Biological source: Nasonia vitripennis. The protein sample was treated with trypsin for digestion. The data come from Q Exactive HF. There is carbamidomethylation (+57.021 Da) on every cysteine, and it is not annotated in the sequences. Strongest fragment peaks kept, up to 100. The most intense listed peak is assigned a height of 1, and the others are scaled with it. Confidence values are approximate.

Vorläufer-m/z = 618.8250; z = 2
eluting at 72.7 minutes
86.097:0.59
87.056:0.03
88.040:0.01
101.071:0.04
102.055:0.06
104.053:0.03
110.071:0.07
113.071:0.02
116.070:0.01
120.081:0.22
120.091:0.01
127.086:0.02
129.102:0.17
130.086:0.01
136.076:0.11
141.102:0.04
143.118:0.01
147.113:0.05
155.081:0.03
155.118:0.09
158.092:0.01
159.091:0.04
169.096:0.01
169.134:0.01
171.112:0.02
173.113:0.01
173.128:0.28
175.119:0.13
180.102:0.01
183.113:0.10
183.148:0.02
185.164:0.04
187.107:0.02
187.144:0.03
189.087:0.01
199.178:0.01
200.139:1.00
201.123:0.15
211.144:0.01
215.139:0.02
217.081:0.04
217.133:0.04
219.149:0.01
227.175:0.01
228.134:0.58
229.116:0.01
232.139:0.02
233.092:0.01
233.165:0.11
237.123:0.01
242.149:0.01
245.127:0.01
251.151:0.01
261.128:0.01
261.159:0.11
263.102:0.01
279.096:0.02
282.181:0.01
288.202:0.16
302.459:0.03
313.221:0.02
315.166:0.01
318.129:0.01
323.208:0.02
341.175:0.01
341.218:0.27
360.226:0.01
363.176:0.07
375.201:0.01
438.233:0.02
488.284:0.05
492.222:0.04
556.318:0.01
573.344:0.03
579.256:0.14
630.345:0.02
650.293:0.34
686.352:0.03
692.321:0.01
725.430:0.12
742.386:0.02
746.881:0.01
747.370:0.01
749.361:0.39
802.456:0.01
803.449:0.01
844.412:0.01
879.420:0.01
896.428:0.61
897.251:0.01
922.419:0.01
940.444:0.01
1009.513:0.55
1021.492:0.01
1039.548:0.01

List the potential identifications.
NILFVASEMGR
Assignment confidence: 99%

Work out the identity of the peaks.
imm(L/I) 86.097, a1 87.056, imm(E) 102.055, imm(M) 104.053, imm(F) 120.081, int. VA-CO 143.118, y1-NH3 158.092, int. VA 171.112, y1 175.119, int. SE-CO 189.087, int. IL-CO 199.178, a2 200.139, int. SE 217.081, int. IL 227.175, b2 228.134, y2 232.139, int. LF-CO 233.165, int. LF 261.159, a3 313.221, b3-H2O 323.208, b3 341.218, int. LFV 360.226, b4 488.284, y4 492.222, y5 579.256, y6 650.293, y7 749.361, y8 896.428, y9 1009.513

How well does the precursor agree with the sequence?
Computed m/z 618.8239, giving +1.8 ppm error.

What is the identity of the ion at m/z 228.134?
The ion b2 gives the peak at m/z 228.134; it corresponds to the first 2 residues (NI), charge 1+.

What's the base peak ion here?
m/z 200.139 is assigned as a2, that is, the first 2 residues (NI), charge 1+, minus CO.